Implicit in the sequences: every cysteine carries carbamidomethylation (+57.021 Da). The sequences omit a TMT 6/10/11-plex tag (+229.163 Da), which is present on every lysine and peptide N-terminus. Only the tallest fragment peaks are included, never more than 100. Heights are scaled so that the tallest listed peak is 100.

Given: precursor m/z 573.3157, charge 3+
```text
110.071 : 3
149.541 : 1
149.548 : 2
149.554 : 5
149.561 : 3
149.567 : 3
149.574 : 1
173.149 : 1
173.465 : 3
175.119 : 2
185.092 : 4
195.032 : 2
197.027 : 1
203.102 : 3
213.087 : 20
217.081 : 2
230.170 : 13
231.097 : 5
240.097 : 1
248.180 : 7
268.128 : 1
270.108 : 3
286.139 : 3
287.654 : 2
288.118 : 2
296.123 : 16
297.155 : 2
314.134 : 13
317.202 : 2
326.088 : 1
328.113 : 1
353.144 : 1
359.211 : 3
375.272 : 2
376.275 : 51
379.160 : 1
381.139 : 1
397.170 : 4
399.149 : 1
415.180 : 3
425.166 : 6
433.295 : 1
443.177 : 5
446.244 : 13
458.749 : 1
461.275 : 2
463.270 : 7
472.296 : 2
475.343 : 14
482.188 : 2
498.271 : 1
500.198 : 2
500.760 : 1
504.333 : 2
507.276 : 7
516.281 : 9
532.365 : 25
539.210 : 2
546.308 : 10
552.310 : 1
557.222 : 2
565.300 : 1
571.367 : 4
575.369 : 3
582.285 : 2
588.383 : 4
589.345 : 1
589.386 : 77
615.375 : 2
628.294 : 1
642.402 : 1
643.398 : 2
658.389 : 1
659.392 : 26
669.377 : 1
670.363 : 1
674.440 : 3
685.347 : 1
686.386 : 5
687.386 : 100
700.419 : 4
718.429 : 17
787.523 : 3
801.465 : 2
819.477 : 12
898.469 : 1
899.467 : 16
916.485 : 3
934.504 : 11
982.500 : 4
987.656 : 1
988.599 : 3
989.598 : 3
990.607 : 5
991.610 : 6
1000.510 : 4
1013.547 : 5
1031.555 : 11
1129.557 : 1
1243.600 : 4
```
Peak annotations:
376.275 y1
475.343 y2
532.365 y3
589.386 y4
718.429 y5
819.477 y6
934.504 y7
1031.555 y8
516.281 y8^2
317.202 b1
446.244 b2
687.386 b4
899.467 b6
1000.510 b7
1129.557 b8
1243.600 b10
700.419 y5-H2O
801.465 y6-H2O
916.485 y7-H2O
458.749 y7-H2O^2
1013.547 y8-H2O
507.276 y8-H2O^2
669.377 b4-H2O
670.363 b4-NH3
982.500 b7-H2O
546.308 a3
659.392 a4
185.092 int. PD-CO
203.102 int. TE-CO
213.087 int. PD
217.081 int. DT
231.097 int. TE
270.108 int. TEG-H2O
288.118 int. TEG
296.123 int. PDT-H2O
314.134 int. PDT
443.177 int. PDTE
500.198 int. PDTEG
557.222 int. PDTEGG
230.170 whole tag
Proposed sequence: SEQIPDTEGGVK, 0.99
Precursor error: -2.7 ppm
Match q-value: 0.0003
Protein's organism: Chaetomium thermophilum
Residues the ladder does not order: Q3-I4

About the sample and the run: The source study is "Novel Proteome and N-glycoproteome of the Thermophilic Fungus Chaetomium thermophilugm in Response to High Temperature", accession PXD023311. Sample origin: Thermochaetoides thermophila. Recorded for this sample: strain: CGMCC 3.17990; material: mycelium; medium: CCM medium; time: 3 days growth; temperature: 30, 50 and 55 °C mixed in one TMT set; fraction: 4. Cleavage enzyme: trypsin. The measurements used Q Exactive Plus as the mass spectrometer and HCD for fragmentation.